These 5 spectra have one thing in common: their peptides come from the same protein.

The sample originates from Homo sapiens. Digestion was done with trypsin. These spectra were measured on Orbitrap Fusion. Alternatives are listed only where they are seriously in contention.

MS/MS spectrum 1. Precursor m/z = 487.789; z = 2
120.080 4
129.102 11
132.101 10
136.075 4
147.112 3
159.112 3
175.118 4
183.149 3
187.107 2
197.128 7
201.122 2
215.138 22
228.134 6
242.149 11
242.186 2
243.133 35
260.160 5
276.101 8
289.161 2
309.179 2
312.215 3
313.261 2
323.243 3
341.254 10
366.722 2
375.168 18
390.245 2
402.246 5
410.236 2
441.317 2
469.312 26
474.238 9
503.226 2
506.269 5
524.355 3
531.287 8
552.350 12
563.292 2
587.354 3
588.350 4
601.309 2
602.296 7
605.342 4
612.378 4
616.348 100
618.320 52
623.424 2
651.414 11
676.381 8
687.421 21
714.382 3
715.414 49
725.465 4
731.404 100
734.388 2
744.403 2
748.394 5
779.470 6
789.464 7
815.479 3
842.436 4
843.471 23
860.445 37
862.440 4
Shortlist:
#1 KIVGAM(ox)VQI - near certain, 99%
Labelled peaks:
132.10 y1
260.16 y2
242.19 b2
341.25 b3
469.31 b5
616.35 b6
715.41 b7
843.47 b8
242.15 y2-H2O
243.13 y2-NH3
323.24 b3-H2O
552.35 b6-CH4SO
651.41 b7-CH4SO
313.26 a3
441.32 a5
588.35 a6
687.42 a7
815.48 a8
228.13 int. VGA
276.10 int. GAM(ox)
375.17 int. M(ox)VQ

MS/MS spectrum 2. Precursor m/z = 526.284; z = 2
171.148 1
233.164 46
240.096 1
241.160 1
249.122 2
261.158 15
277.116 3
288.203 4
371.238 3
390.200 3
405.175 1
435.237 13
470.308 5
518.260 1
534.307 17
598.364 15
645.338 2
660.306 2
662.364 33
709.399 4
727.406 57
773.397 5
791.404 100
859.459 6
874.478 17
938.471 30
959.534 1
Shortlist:
#1 LFEQVM(ox)RI - near certain, 99%
Labelled peaks:
288.20 y2
435.24 y3
534.31 y4
662.36 y5
791.40 y6
938.47 y7
261.16 b2
390.20 b3
518.26 b4
371.24 y3-CH4SO
470.31 y4-CH4SO
598.36 y5-CH4SO
645.34 y5-NH3
727.41 y6-CH4SO
773.40 y6-H2O
874.48 y7-CH4SO
233.16 a2
249.12 int. FE-CO
277.12 int. FE
405.18 int. FEQ

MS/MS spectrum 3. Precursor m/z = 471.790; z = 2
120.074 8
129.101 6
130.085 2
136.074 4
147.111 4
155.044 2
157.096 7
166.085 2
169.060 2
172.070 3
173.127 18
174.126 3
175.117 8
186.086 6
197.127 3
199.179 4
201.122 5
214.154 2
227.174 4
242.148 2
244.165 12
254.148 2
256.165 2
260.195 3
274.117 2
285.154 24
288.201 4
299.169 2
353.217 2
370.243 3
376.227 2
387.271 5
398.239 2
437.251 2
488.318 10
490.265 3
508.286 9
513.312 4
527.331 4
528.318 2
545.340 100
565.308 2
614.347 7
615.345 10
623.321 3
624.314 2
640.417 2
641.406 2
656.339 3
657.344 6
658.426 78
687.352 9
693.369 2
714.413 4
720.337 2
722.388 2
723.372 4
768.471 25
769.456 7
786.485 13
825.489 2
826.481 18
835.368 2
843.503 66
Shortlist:
#1 VGQLGTVLR - near certain, 99%
Labelled peaks:
175.12 y1
288.20 y2
387.27 y3
488.32 y4
545.34 y5
658.43 y6
786.49 y7
843.50 y8
157.10 b2
285.15 b3
398.24 b4
768.47 b8
370.24 y3-NH3
527.33 y5-H2O
528.32 y5-NH3
640.42 y6-H2O
641.41 y6-NH3
769.46 y7-NH3
825.49 y8-H2O
826.48 y8-NH3
437.25 b5-H2O
129.10 a2
173.13 int. TV-CO
186.09 int. GQ
201.12 int. TV
214.15 int. QL-CO
242.15 int. QL
299.17 int. GQL

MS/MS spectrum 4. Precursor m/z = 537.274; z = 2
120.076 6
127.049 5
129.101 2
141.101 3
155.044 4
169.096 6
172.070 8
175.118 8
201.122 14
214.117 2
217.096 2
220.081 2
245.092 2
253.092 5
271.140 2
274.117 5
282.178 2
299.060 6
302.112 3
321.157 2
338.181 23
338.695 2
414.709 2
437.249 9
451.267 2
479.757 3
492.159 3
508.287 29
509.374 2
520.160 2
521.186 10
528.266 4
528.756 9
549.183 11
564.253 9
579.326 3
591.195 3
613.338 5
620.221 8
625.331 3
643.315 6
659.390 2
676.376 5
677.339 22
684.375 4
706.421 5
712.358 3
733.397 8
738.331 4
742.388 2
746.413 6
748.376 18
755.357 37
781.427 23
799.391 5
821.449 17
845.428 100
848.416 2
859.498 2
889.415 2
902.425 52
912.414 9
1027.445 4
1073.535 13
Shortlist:
#1 DLPALNM(ox)QR - near certain, 99%
Labelled peaks:
175.12 y1
564.25 y4
677.34 y5
748.38 y6
845.43 y7
479.76 y8 2+
274.12 y4-NH3 2+
613.34 y5-CH4SO
684.38 y6-CH4SO
781.43 y7-CH4SO
414.71 y7-NH3 2+
201.12 a2
528.27 parent-H2O 2+
528.76 parent-NH3 2+
1073.54 parent
282.18 int. LPA

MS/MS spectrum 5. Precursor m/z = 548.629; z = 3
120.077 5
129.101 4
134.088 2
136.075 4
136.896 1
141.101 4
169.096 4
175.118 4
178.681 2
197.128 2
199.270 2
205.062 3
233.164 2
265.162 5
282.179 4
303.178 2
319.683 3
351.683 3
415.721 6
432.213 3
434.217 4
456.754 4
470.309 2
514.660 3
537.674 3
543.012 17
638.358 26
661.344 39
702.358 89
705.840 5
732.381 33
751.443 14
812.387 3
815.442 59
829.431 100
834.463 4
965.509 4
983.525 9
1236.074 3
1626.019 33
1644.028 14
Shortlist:
#1 M(ox)RIGLDLPALNMQR - near certain, 99%
Labelled peaks:
175.12 y1
303.18 y2
434.22 y3
661.34 y5
732.38 y6
829.43 y7
702.36 b6
351.68 b6 2+
815.44 b7
456.75 b8 2+
983.53 b9
638.36 b6-CH4SO
751.44 b7-CH4SO
141.10 int. PA-CO
169.10 int. PA
282.18 int. LPA

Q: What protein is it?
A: Myeloperoxidase (MPO, P05164).

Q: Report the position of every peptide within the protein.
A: KIVGAMVQI (448-456), LFEQVMRI (572-579), MRIGLDLPALNMQR (577-590), DLPALNMQR (582-590), VGQLGTVLR (614-622).

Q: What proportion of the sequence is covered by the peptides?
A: Coverage 5% (37/745 residues).